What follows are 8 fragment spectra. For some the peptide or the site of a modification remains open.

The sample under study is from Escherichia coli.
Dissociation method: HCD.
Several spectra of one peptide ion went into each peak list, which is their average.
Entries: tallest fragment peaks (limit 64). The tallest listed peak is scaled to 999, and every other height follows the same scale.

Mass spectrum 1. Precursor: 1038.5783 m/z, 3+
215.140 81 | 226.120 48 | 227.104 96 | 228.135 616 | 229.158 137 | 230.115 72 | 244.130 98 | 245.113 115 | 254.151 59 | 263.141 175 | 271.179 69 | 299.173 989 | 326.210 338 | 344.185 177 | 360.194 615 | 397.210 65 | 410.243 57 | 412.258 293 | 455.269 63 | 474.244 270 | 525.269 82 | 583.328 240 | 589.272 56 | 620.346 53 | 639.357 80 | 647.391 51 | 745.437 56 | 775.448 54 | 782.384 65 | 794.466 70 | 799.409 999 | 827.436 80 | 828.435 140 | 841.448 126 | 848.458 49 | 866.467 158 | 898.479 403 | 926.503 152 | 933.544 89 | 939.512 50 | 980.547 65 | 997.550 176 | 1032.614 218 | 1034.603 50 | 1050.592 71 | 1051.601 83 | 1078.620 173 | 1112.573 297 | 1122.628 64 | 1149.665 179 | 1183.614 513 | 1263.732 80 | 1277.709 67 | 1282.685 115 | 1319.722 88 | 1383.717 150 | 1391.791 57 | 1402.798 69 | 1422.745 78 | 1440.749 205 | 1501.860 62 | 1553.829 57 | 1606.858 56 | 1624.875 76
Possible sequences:
1) NIAIPNLAELLDLVALGTVADVVPLDANNR 0.99
PTMs: none; Explained intensity: 54%; From protein: Single-stranded-DNA-specific exonuclease RecJ (recJ, P21893)
Fragment assignments:
b_2 228.14
a_3 271.18
b_3 299.17
int PLDA 397.21
b_4 412.26
y_4 474.24
int PNLAE 525.27
y_5 589.27
y_7-NH3 782.38
y_7 799.41
y_8 898.48
y_9 997.55
y_10 1112.57
y_11 1183.61
b_12 1277.71
y_12 1282.69
y_13 1383.72
y_14-H2O 1422.75
y_14 1440.75
y_15 1553.83
y_16-H2O 1606.86
y_16 1624.88

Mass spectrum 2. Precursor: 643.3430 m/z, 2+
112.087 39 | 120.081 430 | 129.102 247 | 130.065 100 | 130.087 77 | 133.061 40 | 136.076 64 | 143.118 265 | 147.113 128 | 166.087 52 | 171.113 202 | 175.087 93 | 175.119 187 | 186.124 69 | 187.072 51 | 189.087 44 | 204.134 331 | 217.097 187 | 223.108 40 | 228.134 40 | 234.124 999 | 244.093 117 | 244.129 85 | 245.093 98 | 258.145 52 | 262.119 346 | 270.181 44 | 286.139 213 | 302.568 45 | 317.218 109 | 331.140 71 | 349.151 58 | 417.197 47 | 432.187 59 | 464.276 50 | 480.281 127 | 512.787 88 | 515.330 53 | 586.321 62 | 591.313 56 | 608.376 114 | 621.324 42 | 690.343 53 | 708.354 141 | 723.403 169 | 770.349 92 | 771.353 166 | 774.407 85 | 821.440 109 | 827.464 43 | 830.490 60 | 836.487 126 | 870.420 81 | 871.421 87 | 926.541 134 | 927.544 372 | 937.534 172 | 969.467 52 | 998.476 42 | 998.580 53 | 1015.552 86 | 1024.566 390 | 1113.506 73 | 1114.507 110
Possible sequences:
1) NFSTIDKYIGK 0.99
PTMs: none; Explained intensity: 60%
Fragment assignments:
imm F 120.08
y_1-H2O 129.10
y_1-NH3 130.09
imm Y 136.08
int IG-CO 143.12
y_1 147.11
int IG 171.11
y_2-H2O 186.12
int ST 189.09
y_2 204.13
a_2 234.12
int DK 244.13
b_2-NH3 245.09
b_2 262.12
y_3 317.22
b_3-H2O 331.14
b_3 349.15
int STID 417.20
b_4-H2O 432.19
y_4 480.28
y_9(2+) 512.79
y_10(2+) 586.32
y_5 608.38
y_6 723.40
y_7 836.49
y_8 937.53
b_8 969.47
y_9 1024.57

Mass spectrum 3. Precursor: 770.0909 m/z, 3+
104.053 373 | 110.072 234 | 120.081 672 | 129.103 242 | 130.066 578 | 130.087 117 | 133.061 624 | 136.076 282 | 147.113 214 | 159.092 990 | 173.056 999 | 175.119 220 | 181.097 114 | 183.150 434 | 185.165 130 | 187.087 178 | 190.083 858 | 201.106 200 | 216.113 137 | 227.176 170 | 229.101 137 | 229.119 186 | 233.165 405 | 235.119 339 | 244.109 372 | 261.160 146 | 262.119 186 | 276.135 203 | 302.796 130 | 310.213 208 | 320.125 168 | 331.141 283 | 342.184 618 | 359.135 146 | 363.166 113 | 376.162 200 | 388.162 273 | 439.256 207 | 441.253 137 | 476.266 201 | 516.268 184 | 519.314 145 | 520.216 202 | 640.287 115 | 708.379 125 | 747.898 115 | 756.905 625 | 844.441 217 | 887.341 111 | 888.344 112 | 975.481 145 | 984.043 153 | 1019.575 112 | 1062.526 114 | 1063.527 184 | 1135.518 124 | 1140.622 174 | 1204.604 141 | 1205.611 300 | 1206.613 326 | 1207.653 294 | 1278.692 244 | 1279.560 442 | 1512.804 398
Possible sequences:
1) MPLVEIIPHASTSAQTIATTVK 0.90
PTMs: none; Explained intensity: 28%
Fragment assignments:
imm M 104.05
imm H 110.07
y_1-H2O 129.10
y_1-NH3 130.09
y_1 147.11
a_2 201.11
b_2 229.10
int PLV 310.21
b_3 342.18
int PLVE 439.26
b_4 441.25
y_5 519.31
y_14(2+) 708.38
y_15-H2O(2+) 747.90
y_15(2+) 756.91
y_19(2+) 984.04
y_10 1019.58
y_12 1207.65
y_13 1278.69
y_15 1512.80

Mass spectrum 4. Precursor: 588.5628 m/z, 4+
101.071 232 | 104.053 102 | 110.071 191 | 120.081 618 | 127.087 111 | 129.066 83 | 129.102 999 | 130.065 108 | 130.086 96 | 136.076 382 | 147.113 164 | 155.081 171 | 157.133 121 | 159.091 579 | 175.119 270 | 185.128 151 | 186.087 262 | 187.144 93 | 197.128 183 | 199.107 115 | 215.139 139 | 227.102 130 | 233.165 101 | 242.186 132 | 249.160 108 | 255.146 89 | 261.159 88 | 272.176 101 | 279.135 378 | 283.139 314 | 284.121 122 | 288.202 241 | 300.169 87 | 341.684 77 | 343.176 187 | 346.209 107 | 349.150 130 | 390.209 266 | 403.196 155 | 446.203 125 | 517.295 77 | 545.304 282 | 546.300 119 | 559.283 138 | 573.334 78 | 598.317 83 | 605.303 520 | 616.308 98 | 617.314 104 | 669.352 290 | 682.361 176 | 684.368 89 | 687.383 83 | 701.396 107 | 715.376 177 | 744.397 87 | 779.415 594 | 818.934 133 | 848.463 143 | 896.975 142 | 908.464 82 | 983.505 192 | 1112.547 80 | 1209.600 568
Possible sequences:
1) PGQYLGVWLKPEGFPHQEIR 0.99
PTMs: none; Explained intensity: 69%; From protein: Flavohemoprotein (hmp, P24232)
Fragment assignments:
imm Q 101.07
imm H 110.07
imm F 120.08
a_2 127.09
imm Y 136.08
b_2 155.08
imm W 159.09
y_1 175.12
int GQ 186.09
int PE-CO 199.11
int PE 227.10
int LK 242.19
a_3 255.15
int WL-CO 272.18
b_3 283.14
int PEG 284.12
y_2 288.20
int WL 300.17
y_5(2+) 341.68
int GVW 343.18
int GQY 349.15
y_6(2+) 390.21
b_4 446.20
y_4 545.30
y_4 isotope 546.30
b_5 559.28
y_15(3+) 598.32
y_10(2+) 605.30
b_6 616.31
y_11(2+) 669.35
y_5 682.36
a_7 687.38
b_7 715.38
y_6 779.42
y_13(2+) 818.93
y_15(2+) 896.98
y_7-H2O 908.46
y_8 983.51
y_9 1112.55
y_10 1209.60

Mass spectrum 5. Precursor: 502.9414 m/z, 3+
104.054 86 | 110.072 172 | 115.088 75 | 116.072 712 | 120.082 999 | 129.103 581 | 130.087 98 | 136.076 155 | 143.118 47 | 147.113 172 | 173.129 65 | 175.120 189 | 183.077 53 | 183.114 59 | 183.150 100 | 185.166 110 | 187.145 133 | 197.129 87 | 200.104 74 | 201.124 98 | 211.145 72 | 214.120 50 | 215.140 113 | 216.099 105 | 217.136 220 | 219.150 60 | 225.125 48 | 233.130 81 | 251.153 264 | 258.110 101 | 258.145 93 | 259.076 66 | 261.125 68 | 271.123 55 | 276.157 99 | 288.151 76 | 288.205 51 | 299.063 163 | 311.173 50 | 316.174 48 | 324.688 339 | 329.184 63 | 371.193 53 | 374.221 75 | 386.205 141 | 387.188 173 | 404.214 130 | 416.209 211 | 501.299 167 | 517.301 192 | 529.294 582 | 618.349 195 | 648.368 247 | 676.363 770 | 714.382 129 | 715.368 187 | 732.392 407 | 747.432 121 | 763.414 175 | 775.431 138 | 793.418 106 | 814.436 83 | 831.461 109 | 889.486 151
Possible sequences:
1) MRQLFVNTLQEK 0.99
PTMs: none; Explained intensity: 64%; From protein: Aspartate aminotransferase (aspC, P00509)
Fragment assignments:
imm M 104.05
imm F 120.08
y_1-H2O 129.10
y_1-NH3 130.09
y_1 147.11
int TL-CO 187.15
int TL-H2O 197.13
int VN 214.12
int TL 215.14
int NT 216.10
int QE 258.11
y_2-H2O 258.15
b_2-NH3 271.12
y_2 276.16
b_2 288.15
int NTL-H2O 311.17
int NTL 329.18
int LQE 371.19
y_3-H2O 386.21
y_3-NH3 387.19
y_3 404.21
b_3 416.21
a_4 501.30
y_4 517.30
b_4 529.29
y_5 618.35
a_5 648.37
b_5 676.36
y_6-H2O 714.38
y_6-NH3 715.37
y_6 732.39
a_6 747.43
b_6 775.43
y_7-NH3 814.44
y_7 831.46

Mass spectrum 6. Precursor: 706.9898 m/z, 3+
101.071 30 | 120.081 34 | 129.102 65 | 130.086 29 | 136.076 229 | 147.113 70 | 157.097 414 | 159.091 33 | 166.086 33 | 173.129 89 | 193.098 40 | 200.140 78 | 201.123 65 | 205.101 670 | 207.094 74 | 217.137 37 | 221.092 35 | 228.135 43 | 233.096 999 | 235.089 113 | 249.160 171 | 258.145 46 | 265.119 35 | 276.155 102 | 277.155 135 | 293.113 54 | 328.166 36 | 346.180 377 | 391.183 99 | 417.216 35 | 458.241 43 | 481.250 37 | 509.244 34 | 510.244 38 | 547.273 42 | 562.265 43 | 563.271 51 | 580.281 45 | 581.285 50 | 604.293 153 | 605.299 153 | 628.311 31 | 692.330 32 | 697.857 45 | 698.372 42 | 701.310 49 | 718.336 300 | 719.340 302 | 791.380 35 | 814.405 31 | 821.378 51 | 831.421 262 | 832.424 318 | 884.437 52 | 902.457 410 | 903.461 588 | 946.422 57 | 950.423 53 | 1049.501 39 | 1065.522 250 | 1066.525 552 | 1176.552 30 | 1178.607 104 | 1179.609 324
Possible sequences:
1) NLC(+57.02)DKRGDSVSFDEYWK 0.60
Fragment assignments:
imm F 120.08
y_1-H2O 129.10
y_1-NH3 130.09
imm Y 136.08
y_1 147.11
imm W 159.09
a_2 200.14
b_2 228.14
precursor-NH3(3+) 701.31
y_15(2+) 946.42

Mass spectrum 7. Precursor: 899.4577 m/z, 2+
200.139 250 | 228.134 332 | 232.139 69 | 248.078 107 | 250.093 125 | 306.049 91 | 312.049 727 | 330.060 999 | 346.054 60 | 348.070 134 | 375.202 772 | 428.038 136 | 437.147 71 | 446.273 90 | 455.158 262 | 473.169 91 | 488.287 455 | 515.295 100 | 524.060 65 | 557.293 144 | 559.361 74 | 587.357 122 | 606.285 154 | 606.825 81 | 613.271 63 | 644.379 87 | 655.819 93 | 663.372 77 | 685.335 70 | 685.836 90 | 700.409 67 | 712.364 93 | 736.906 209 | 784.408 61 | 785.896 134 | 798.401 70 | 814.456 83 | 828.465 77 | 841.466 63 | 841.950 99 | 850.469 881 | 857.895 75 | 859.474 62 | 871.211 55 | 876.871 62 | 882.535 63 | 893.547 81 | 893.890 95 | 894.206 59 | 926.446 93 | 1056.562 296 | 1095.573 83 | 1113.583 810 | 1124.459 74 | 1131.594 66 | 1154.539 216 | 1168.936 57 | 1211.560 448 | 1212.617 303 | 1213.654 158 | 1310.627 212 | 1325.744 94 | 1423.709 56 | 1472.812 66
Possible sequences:
1) NIFLVGPMGAGKS(+79.97)TIGR 0.95
PTMs: phosphorylation on S13; Explained intensity: 59%; From protein: Shikimate kinase 1 (aroK, P0A6D7)
Fragment assignments:
a_2 200.14
b_2 228.13
y_2 232.14
b_3 375.20
y_4 446.27
b_4 488.29
y_5-H3PO4 515.30
y_12-H3PO4(2+) 557.29
a_5 559.36
b_5 587.36
y_12(2+) 606.29
y_13-H3PO4(2+) 606.83
y_5 613.27
b_6 644.38
y_13(2+) 655.82
y_14-H3PO4(2+) 663.37
y_7-H3PO4 700.41
y_14(2+) 712.36
y_15-H3PO4(2+) 736.91
y_15(2+) 785.90
y_9-H3PO4 828.47
precursor-H3PO4(2+) 850.47
y_9 926.45
y_11-H3PO4 1056.56
y_12-H3PO4 1113.58
y_11 1154.54
y_12 1211.56
y_13 1310.63
y_14-H3PO4 1325.74
y_14 1423.71
y_15-H3PO4 1472.81

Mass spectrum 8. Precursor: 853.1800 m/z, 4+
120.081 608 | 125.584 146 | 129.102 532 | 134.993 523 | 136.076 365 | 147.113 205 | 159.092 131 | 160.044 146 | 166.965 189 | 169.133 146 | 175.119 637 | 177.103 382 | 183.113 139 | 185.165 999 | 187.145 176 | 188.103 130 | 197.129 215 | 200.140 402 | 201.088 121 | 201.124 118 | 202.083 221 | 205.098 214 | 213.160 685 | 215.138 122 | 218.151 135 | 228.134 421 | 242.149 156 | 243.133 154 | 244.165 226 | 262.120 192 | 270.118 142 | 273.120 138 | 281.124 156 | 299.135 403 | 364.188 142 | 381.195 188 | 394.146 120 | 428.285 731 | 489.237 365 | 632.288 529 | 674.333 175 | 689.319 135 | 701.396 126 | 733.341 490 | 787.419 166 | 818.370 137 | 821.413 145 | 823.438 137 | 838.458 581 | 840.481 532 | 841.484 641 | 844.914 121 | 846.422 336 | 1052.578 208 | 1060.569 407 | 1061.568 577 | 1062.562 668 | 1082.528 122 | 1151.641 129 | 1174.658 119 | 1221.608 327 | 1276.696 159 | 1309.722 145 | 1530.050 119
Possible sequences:
1) NTTIPTKHSQVFSTAEDN(+0.98)QSAVTIHVLQGER 0.55
Fragment assignments:
imm F 120.08
y_1 175.12
a_2 188.10
b_3-H2O 299.14
y_4 489.24
y_6 701.40
y_7-NH3 821.41
y_7 838.46
y_9 1052.58
y_10 1151.64
b_23-NH3(2+) 1221.61
y_12 1309.72